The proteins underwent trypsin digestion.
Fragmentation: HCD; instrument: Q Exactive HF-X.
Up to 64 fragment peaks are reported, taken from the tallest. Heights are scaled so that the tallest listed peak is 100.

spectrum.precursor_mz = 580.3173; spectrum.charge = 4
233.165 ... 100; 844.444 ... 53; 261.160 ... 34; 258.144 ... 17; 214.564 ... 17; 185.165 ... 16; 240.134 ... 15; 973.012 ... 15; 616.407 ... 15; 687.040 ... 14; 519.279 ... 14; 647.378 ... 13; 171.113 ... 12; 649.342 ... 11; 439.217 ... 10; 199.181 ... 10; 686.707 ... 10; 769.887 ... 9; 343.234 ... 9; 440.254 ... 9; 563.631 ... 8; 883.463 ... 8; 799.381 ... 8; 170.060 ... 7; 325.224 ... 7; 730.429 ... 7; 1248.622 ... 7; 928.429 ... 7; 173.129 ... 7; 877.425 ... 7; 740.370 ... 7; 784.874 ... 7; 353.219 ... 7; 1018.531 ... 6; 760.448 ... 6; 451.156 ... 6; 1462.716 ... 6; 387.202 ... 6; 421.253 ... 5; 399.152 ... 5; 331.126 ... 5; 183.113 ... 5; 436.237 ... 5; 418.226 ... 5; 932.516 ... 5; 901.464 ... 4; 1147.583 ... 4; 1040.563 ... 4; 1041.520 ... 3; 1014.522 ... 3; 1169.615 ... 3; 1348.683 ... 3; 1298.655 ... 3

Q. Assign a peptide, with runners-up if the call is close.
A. IFIGSIPKDVTEEELKTEAAK, very high, 99%

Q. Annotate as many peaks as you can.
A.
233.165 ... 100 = a2; 844.444 ... 53 = y15++; 261.160 ... 34 = b2; 258.144 ... 17 = IGS internal; 214.564 ... 17 = none; 185.165 ... 16 = none; 240.134 ... 15 = IGS-H2O internal; 973.012 ... 15 = y18++; 616.407 ... 15 = none; 687.040 ... 14 = y19+++ iso1; 519.279 ... 14 = y5; 647.378 ... 13 = y6; 171.113 ... 12 = IG internal; 649.342 ... 11 = none; 439.217 ... 10 = none; 199.181 ... 10 = none; 686.707 ... 10 = y19+++; 769.887 ... 9 = none; 343.234 ... 9 = LKT internal; 440.254 ... 9 = none; 563.631 ... 8 = none; 883.463 ... 8 = none; 799.381 ... 8 = none; 170.060 ... 7 = none; 325.224 ... 7 = LKT-H2O internal; 730.429 ... 7 = none; 1248.622 ... 7 = y11; 928.429 ... 7 = none; 173.129 ... 7 = none; 877.425 ... 7 = none; 740.370 ... 7 = none; 784.874 ... 7 = none; 353.219 ... 7 = none; 1018.531 ... 6 = y9; 760.448 ... 6 = y7; 451.156 ... 6 = none; 1462.716 ... 6 = y13; 387.202 ... 6 = none; 421.253 ... 5 = none; 399.152 ... 5 = none; 331.126 ... 5 = none; 183.113 ... 5 = none; 436.237 ... 5 = none; 418.226 ... 5 = y4; 932.516 ... 5 = none; 901.464 ... 4 = none; 1147.583 ... 4 = y10; 1040.563 ... 4 = none; 1041.520 ... 3 = none; 1014.522 ... 3 = none; 1169.615 ... 3 = none; 1348.683 ... 3 = none; 1298.655 ... 3 = none